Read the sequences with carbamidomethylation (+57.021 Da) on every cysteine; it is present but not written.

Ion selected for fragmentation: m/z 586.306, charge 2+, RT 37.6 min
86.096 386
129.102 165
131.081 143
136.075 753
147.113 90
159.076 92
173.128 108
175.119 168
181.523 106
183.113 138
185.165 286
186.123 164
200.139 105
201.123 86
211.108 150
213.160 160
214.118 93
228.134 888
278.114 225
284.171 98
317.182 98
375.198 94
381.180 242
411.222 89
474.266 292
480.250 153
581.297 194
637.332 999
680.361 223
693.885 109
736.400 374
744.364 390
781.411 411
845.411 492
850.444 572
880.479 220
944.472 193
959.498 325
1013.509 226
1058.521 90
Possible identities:
1) LNVTYTVM(+15.99)SK (confidence 99%)
Cleavages seen: 8 of 9
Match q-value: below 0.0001
From protein: glutamine--tRNA ligase (TGME49_217460, A0A125YXL3)
Location: 507-516
Residues whose order the peaks leave open: M8-S9
Fragment matches: 228.13 (b2); 136.08 (imm. Y); 845.41 (y7); 781.41 (y7-CH4SO); 744.36 (y6); 86.10 (imm. L/I); 381.18 (y3); 680.36 (y6-CH4SO); 880.48 (y8-CH4SO); 581.30 (y5); 944.47 (y8); 129.10 (y1-H2O); 186.12 (int NV-CO); 480.25 (y4); 211.11 (b2-NH3); 183.11 (int VT-H2O); 173.13 (int VT-CO); 200.14 (a2); 317.18 (y3-CH4SO); 214.12 (int NV); 1058.52 (y9); 147.11 (y1); 411.22 (b4-NH3); 201.12 (int VT)

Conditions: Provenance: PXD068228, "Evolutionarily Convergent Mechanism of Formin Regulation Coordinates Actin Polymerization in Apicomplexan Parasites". This one is from Toxoplasma gondii ME49. Recorded for this sample: strain: ME49; extract: in-gel tryptic digest. Digested with trypsin. The data come from Orbitrap Eclipse.